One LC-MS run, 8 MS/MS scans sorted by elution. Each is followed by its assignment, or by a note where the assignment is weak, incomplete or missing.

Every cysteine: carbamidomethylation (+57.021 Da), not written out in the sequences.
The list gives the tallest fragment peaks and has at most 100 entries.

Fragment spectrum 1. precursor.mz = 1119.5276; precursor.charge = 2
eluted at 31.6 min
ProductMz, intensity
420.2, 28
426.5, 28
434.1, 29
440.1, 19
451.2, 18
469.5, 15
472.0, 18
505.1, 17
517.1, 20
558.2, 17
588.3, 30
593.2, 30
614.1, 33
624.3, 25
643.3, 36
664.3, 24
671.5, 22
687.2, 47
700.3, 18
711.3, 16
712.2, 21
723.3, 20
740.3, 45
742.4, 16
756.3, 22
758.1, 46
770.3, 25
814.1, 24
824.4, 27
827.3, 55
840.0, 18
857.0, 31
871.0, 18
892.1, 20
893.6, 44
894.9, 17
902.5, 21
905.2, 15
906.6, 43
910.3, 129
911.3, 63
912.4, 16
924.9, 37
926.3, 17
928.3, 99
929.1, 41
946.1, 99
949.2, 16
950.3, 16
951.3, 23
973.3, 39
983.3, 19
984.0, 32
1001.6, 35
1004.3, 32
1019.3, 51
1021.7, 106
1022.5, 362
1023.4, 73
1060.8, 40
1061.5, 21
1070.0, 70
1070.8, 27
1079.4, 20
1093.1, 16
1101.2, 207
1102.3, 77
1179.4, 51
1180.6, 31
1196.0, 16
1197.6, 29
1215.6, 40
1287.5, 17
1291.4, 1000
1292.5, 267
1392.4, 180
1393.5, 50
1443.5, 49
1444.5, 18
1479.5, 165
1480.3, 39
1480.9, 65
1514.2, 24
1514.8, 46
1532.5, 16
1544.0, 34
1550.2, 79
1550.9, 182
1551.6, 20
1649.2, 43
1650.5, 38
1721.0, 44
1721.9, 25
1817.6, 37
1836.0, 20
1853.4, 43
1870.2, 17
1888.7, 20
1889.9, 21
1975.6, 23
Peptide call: VTTTNAVASTPATPTCEDASSR with an M+1 precursor
How sure: 0.99
Also possible: n/a
PTMs: only the fixed ones
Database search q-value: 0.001
Protein match: DDB1- and CUL4-associated factor 5 (Dcaf5, Q80T85)
Fragment assignments: 420.2 -> y4, 664.3 -> y6, 1022.5 -> y9, 1291.4 -> y12, 1392.4 -> y13, 1479.5 -> y14, 1550.9 -> y15, 588.3 -> b6, 687.2 -> b7, 946.1 -> b10, 1215.6 -> b13, 1888.7 -> b19, 1975.6 -> b20, 1004.3 -> y9-H2O, 827.3 -> b9-H2O, 928.3 -> b10-H2O, 1197.6 -> b13-H2O, 929.1 -> b10-H2O isotope, 1023.4 -> y9 isotope, 1292.5 -> y12 isotope, 1393.5 -> y13 isotope, 1889.9 -> b19 isotope

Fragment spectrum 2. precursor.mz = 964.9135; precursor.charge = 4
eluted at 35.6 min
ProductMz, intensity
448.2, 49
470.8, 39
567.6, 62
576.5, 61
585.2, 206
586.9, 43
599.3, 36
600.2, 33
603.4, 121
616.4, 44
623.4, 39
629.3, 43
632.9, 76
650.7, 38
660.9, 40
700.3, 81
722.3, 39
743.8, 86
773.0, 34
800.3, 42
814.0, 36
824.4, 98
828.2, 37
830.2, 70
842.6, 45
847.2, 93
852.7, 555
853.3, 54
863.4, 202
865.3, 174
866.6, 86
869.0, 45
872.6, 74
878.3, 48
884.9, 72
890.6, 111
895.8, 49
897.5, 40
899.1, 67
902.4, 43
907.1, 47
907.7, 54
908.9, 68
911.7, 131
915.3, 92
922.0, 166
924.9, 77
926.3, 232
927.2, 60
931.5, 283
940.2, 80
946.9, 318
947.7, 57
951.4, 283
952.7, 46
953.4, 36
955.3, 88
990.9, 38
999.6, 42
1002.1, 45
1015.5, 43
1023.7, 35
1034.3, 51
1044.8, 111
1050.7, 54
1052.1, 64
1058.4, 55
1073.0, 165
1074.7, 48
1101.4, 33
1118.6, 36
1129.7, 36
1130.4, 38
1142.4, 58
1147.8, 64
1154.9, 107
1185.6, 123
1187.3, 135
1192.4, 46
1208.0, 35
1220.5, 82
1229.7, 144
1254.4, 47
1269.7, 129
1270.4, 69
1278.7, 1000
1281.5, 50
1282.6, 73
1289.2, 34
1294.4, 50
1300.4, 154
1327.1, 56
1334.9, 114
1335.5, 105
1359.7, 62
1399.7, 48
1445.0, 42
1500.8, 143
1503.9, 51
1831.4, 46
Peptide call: QADVADQQTTELPAENGETENQSPASEEEKEAKS[Phospho]D with an M+1 precursor
How sure: 0.50
Also possible: QADVADQQTTELPAENGETEN[Deamidated]QSPASEEEKEAKS[Phospho]D - 0.20; QADVADQQTTELPAEN[Deamidated]GETENQSPASEEEKEAKS[Phospho]D - 0.10; QADVADQQTTELPAENGETENQSPAS[Phospho]EEEKEAKSD with an M+1 precursor - 0.05
Protein match: Non-histone chromosomal protein HMG-14 (Hmgn1, P18608)
Fragment assignments, taking the likeliest candidate: 629.3 -> y5, 1015.5 -> y8, 743.8 -> y13 2+, 865.3 -> y15 2+, 1044.8 -> y18 2+, 1073.0 -> y19 2+, 1278.7 -> y23 2+, 852.7 -> y23 3+, 1334.9 -> y24 2+, 890.6 -> y24 3+, 1500.8 -> y27 2+, 1058.4 -> b10, 1300.4 -> b12, 1269.7 -> y23-H2O 2+, 1282.6 -> b12-H2O, 700.3 -> y12 2+ or a7, 1185.6 -> b22 2+ or y21-H2O 2+, 1187.3 -> b11 or y33-H3PO4 3+

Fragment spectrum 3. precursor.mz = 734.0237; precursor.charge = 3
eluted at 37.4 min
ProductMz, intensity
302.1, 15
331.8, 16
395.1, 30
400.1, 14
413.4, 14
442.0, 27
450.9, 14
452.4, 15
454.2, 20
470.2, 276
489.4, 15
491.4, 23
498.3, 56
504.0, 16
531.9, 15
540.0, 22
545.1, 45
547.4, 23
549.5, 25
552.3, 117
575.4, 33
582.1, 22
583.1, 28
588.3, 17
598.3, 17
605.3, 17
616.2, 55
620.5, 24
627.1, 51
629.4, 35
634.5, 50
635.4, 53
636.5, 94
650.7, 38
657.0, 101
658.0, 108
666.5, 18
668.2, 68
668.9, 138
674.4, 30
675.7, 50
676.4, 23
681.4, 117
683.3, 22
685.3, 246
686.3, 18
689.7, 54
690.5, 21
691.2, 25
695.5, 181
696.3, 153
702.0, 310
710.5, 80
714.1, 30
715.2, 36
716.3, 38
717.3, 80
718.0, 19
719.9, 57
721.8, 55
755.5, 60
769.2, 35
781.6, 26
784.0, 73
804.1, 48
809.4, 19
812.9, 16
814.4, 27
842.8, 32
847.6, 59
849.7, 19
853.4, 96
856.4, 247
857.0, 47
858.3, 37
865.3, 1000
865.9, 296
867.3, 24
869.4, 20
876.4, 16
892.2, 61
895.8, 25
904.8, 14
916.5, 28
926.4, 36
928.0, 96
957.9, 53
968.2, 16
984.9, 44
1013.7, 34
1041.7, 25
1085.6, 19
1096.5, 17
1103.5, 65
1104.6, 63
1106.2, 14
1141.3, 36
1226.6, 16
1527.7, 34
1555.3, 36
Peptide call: AVEGIPAQDSQPENTSAELSR with an M+1 precursor
How sure: 0.90
Also possible: n/a
PTMs: none
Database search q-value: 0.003
Protein match: TRAF-type zinc finger domain-containing protein 1 (Trafd1, Q3UDK1)
Fragment assignments: 575.4 -> y5, 1103.5 -> y10, 552.3 -> y10 2+, 717.3 -> y13 2+, 781.6 -> y14 2+, 865.3 -> y16 2+, 470.2 -> b5, 1096.5 -> b11, 856.4 -> y16-H2O 2+, 853.4 -> a9

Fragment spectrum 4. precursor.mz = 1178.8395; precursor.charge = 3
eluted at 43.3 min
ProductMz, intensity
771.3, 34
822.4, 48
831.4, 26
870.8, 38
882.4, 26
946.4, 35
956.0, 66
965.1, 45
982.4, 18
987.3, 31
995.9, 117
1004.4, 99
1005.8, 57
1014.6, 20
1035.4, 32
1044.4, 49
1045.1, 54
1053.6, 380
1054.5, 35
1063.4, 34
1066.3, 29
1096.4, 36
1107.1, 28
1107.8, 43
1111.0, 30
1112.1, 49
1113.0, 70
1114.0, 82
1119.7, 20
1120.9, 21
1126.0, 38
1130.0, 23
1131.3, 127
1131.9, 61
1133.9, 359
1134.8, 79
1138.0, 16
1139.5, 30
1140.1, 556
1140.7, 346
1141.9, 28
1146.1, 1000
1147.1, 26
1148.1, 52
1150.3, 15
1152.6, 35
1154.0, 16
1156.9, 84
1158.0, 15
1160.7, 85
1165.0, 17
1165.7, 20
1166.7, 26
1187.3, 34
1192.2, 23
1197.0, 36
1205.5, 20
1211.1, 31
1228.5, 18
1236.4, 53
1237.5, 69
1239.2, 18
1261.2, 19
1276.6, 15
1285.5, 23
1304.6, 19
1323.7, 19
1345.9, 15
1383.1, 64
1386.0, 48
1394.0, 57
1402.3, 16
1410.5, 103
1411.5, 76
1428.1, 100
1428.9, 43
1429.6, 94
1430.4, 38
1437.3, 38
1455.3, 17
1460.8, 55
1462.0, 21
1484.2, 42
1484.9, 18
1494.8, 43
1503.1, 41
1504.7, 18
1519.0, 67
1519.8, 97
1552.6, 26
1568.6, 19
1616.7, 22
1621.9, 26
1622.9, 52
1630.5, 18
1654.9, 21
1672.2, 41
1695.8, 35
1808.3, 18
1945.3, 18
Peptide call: AMVQVSDQTMHSIPTS[Phospho]PSHGSAAAYQGFS[Phospho]PQR with an M+1 precursor
How sure: 0.70
Also possible: AMVQVSDQTMHSIPT[Phospho]SPSHGSAAAYQGFS[Phospho]PQR with an M+1 precursor - 0.10
Localization is not certain.
Fragment assignments, taking the likeliest candidate: 771.3 -> y6, 1053.6 -> y19 2+, 1503.1 -> y27 2+, 1552.6 -> y28 2+, 1130.0 -> b21 2+, 1165.7 -> b22 2+, 1484.2 -> b28 2+, 956.0 -> y18-H3PO4 2+, 995.9 -> y18-H2O 2+, 1004.4 -> y19-H3PO4 2+, 1695.8 -> b16-H3PO4, 1156.9 -> b22-NH3 2+ or b22-H2O 2+, 1146.1 -> prec-H3PO4 3+

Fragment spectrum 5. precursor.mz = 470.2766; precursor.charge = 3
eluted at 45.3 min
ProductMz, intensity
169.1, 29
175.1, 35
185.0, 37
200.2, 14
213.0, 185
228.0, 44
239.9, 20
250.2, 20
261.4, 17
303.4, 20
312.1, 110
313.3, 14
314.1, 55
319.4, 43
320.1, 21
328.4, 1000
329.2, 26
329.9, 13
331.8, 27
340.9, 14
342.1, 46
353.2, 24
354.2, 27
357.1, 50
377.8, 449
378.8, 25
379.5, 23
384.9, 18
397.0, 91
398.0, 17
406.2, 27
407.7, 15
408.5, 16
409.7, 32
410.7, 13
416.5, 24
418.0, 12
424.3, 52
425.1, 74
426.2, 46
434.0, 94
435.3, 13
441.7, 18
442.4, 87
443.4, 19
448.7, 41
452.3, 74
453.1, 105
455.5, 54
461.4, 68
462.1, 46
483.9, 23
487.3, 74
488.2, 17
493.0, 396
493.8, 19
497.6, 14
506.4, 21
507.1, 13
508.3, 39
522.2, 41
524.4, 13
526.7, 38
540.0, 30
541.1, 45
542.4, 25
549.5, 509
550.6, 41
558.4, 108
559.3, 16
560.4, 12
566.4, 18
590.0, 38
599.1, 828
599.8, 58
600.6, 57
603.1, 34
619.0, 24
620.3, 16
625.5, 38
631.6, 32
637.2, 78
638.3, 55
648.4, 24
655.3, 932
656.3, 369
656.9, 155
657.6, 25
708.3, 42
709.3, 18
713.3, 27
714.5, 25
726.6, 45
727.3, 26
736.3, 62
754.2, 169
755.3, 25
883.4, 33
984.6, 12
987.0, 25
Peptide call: PDVLTEVPAALKR
How sure: 0.99
Also possible: n/a
PTMs: none
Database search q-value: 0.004
Fragment assignments: 175.1 -> y1, 487.3 -> y4, 558.4 -> y5, 655.3 -> y6, 442.4 -> y8 2+, 984.6 -> y9, 493.0 -> y9 2+, 549.5 -> y10 2+, 599.1 -> y11 2+, 213.0 -> b2, 312.1 -> b3, 425.1 -> b4, 754.2 -> b7, 185.0 -> a2, 328.4 -> y6 2+ or b6 2+, 377.8 -> y7 2+ or b7 2+, 453.1 -> b9-H2O 2+ or b9-NH3 2+, 488.2 -> y4 isotope, 559.3 -> y5 isotope, 755.3 -> b7 isotope

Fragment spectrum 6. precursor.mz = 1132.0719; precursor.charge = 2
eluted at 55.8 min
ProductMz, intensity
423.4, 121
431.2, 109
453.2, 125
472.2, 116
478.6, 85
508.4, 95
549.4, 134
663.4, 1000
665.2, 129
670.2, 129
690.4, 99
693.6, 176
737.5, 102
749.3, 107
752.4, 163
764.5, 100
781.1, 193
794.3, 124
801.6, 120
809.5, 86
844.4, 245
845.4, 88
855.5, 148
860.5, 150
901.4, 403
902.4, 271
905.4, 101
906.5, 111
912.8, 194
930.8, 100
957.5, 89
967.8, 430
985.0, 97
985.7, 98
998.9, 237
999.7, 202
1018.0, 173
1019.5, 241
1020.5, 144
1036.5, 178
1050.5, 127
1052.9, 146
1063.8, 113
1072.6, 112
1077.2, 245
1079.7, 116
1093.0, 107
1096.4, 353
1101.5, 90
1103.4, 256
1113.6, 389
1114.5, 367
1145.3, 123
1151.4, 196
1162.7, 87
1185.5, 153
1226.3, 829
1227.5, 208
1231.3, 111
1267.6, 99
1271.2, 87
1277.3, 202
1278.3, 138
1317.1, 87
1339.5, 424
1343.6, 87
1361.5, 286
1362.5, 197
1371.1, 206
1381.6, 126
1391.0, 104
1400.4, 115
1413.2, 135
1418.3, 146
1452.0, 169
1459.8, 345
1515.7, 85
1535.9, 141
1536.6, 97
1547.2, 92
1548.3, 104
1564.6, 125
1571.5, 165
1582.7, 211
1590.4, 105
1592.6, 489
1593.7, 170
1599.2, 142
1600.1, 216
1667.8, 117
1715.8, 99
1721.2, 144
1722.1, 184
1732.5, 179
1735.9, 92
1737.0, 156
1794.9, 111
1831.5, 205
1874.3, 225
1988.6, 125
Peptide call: LVDNVEGPVISSNGSMPLMFR with an M+1 precursor
How sure: 0.99
Also possible: n/a
PTMs: none
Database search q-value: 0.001
Protein match: Spindle and centriole-associated protein 1 (Spice1, Q8C804)
Fragment assignments: 453.2 -> y3, 663.4 -> y5, 794.3 -> y6, 1226.3 -> y11, 1339.5 -> y12, 1592.6 -> y15, 967.8 -> y18 2+, 670.2 -> b6, 1036.5 -> b10, 1381.6 -> b14, 905.4 -> b9-H2O, 1582.7 -> b16-NH3, 1593.7 -> y15 isotope

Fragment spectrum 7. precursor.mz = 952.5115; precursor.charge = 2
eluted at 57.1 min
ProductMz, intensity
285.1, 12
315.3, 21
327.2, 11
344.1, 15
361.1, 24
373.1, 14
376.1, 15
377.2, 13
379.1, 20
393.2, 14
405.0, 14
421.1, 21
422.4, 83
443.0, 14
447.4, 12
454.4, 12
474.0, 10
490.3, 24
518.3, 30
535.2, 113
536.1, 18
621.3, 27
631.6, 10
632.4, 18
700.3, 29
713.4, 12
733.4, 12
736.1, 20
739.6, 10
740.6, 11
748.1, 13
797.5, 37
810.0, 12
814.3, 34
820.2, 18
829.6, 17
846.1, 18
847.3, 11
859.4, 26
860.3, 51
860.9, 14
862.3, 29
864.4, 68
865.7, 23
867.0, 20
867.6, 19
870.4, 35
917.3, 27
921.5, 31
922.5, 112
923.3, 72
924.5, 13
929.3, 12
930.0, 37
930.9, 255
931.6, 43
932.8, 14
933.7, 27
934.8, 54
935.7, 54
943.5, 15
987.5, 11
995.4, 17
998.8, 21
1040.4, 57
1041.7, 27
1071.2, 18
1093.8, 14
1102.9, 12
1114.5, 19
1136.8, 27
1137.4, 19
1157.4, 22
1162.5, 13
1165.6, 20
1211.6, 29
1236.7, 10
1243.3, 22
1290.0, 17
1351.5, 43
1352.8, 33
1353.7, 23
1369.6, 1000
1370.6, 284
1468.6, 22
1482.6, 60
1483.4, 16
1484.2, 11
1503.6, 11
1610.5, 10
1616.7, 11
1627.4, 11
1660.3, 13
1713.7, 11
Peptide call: [Carbamyl]-QLHIPTMENGPELILR
How sure: 0.90
Also possible: n/a
PTMs: carbamylation on the N-terminus
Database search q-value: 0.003
Protein match: Branched-chain-amino-acid aminotransferase, mitochondrial (Bcat2, O35855)
Fragment assignments: 797.5 -> y7, 1040.4 -> y9, 1369.6 -> y12, 1482.6 -> y13, 535.2 -> b4, 864.4 -> b7, 1351.5 -> y12-H2O, 536.1 -> b4 isotope, 1370.6 -> y12 isotope, 1483.4 -> y13 isotope

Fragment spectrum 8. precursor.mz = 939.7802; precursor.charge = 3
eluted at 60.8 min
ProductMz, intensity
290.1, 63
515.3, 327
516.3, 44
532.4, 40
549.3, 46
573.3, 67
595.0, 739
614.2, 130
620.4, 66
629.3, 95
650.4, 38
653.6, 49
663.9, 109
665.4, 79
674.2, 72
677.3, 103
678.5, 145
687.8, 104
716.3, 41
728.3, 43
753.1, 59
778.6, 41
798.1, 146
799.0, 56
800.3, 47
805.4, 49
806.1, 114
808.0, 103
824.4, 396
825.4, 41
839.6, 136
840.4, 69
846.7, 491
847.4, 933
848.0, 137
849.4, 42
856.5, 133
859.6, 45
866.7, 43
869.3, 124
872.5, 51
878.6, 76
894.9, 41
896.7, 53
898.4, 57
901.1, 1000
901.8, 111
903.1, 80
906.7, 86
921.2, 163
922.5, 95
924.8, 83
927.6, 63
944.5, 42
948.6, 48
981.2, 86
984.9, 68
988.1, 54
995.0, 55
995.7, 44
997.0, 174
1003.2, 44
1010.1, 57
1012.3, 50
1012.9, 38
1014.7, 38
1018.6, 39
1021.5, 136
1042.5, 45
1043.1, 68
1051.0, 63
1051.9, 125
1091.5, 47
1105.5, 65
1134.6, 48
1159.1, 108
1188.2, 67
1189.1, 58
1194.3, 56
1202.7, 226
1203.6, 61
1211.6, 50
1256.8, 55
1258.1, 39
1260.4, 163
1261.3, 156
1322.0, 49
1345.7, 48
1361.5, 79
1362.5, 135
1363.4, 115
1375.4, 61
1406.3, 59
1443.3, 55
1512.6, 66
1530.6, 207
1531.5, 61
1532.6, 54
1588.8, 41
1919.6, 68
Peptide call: ALLDSSENCDRLSS[Phospho]PPGLFGAFNIR with an M+1 precursor
How sure: 0.95
Also possible: n/a
PTMs: phosphorylation on S14
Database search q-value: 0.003
Protein match: Regulation of nuclear pre-mRNA domain-containing protein 2 (Rprd2, Q6NXI6)
Fragment assignments: 549.3 -> y4, 620.4 -> y5, 677.3 -> y6, 824.4 -> y7, 1091.5 -> y10, 595.0 -> y11 2+, 678.5 -> y12 2+, 778.6 -> y14 2+, 856.5 -> y15 2+, 1051.0 -> y18 2+, 1202.7 -> y21 2+, 1260.4 -> y22 2+, 716.3 -> b7, 1105.5 -> b10, 687.8 -> b12 2+, 997.0 -> b18 2+, 1134.6 -> b21 2+, 629.3 -> y12-H3PO4 2+, 847.4 -> y15-H2O 2+, 1530.6 -> b14-H3PO4, 806.1 -> b14-H2O 2+, 1021.5 -> b19-H3PO4 2+, 1159.1 -> y20 2+ or b22-H3PO4 2+, 825.4 -> y7 isotope, 1531.5 -> b14-H3PO4 isotope

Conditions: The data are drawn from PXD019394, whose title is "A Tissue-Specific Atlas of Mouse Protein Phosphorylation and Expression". The origin of the sample is Mus musculus. Part of a tissue atlas of mouse protein expression and phosphorylation across nine tissues. These runs hold brain protein expression profiled by GeLC-MS, with 12 gel slices, and testis phosphoproteome profiled by SCX fractionation and IMAC enrichment, with 12 fractions each injected twice. Digestion enzyme: trypsin. Fragmentation: CID; instrument: LTQ Orbitrap. Fragments were measured at unit resolution, so match them within 0.5 m/z.